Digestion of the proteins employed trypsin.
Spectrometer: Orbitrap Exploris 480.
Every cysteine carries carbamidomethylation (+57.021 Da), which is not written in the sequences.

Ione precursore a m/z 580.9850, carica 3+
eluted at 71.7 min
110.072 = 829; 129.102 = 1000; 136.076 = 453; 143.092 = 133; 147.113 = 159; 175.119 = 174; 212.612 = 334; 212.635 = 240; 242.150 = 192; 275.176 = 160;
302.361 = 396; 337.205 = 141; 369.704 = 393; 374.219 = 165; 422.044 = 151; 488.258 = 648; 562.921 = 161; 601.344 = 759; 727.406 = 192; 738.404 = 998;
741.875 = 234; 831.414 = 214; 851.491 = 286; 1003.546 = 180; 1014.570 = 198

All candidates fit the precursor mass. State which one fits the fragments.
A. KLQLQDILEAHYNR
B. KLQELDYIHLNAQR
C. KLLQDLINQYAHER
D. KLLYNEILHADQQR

KLQELDYIHLNAQR (B). In terms of matched b and y ions, the counts are 1 for A, 9 for B, 1 for C and 1 for D.

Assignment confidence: secure
Peak assignments:
  738.404 y6
  110.072 immonium H
  601.344 y5
  488.258 y4
  136.076 immonium Y
  369.704 y6++
  851.491 y7
  741.875 y12-NH3++
  727.406 b6
  242.150 int. LQ
  1003.546 b8
  175.119 y1
  374.219 y3